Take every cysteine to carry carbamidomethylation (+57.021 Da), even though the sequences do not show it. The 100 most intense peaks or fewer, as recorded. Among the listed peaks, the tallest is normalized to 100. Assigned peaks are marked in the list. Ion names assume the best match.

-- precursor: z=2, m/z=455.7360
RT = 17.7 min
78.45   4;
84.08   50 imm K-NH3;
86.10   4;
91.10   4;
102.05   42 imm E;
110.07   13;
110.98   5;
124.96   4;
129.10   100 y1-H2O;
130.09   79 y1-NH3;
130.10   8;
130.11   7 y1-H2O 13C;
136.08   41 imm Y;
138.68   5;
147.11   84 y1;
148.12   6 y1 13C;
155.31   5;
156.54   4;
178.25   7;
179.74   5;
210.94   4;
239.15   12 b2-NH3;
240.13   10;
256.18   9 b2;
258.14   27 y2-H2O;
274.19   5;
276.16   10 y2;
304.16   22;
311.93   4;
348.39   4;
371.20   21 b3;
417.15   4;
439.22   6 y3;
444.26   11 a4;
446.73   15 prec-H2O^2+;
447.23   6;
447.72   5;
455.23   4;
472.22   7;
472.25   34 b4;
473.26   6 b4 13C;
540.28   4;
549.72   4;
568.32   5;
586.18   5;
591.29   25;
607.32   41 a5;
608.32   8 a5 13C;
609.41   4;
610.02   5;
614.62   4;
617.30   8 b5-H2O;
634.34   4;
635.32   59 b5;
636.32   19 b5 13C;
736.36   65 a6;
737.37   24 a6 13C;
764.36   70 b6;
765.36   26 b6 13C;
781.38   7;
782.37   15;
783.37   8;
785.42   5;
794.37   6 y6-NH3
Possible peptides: {"VRDTYEK": "99%"}
PTMs: none
Mass error: +2.0 ppm
Explained intensity: 79%

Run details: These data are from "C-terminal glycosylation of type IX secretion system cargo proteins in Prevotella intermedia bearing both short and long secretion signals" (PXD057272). The sample was prepared from Prevotella intermedia ATCC 25611 = DSM 20706. Experimental condition: strain: ATCC 25611; medium: brain-heart infusion and tryptic soy broth with hemin, vitamin K and cysteine; time: 24 h growth. The peptides come from proteins digested with trypsin. Run on Orbitrap Fusion Lumos.